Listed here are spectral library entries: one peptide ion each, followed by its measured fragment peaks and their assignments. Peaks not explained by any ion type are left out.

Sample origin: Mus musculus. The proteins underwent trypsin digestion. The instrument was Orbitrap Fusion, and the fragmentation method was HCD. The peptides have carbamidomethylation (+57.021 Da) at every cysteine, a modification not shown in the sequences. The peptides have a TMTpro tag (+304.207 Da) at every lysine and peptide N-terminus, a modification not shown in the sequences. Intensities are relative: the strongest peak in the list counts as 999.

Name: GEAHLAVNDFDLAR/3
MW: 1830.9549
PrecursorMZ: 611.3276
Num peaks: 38
110.071 835 immonium H
120.081 64 immonium F
157.108 28 y1-H2O
158.093 45 y1-NH3
175.119 157 y1
181.109 33 int. AH-CO
185.129 38 int. LA
209.104 41 int. AH
223.155 29 int. HL-CO
229.129 36 y2-NH3
230.077 31 int. ND
246.157 24 y2
251.150 32 int. HL
305.216 55 cleaved tag
342.215 36 y3-NH3
350.192 834 b4(2+)
359.241 258 y3
362.236 41 b1
378.130 29 int. DFD
406.734 197 b5(2+)
442.252 163 b6(2+)
463.287 54 a2
474.268 31 y4
491.280 316 b2
492.173 46 int. NDFD
534.323 149 a3
562.317 999 b3
621.337 211 y5
671.383 47 a4
699.376 144 b4
736.363 82 y6
833.380 35 y7-NH3
850.406 160 y7
949.475 176 y8
950.477 210 y8 M+1
1020.511 289 y9
1021.514 316 y9 M+1
1133.595 123 y10
Conf.: very strong, 99%